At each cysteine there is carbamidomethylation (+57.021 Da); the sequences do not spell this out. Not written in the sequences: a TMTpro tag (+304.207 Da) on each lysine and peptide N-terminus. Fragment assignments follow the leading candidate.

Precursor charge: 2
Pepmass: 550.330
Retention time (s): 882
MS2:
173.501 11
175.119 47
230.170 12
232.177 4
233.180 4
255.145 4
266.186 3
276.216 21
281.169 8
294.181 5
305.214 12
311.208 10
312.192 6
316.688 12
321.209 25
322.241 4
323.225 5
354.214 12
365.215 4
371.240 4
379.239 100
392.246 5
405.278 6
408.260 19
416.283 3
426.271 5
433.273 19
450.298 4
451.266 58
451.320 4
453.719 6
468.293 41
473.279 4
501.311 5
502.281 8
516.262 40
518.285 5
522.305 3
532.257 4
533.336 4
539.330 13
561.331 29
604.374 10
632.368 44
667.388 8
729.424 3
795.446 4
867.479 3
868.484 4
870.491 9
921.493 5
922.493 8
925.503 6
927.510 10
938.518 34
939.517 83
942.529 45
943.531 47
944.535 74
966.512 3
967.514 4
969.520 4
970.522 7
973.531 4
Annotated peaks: y4-NH3 = 451.266, y1 = 175.119, b3 = 632.368, y4 = 468.293, b2 = 561.331, b1 = 433.273, y5 = 539.330, y3-NH3 = 354.214, intact tag = 305.214, a3 = 604.374, y6 = 667.388, a1 = 405.278, int. PPV = 294.181, a2 = 533.336, y3 = 371.240, y5-NH3 = 522.305, b4 = 729.424
Leading candidate: QQAPPVR (prob. 0.98)
Molecular formula: C42[13C]7H83N13[15N]2O13; Calculated mass: 1098.6470 Da; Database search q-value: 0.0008; Species: Rattus norvegicus

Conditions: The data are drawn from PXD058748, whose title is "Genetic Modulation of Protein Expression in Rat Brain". This one is from Rattus norvegicus. Recorded for this sample: material: whole brain. Enzyme: trypsin. The fragmentation method was HCD, and the measurements were made on Orbitrap Fusion.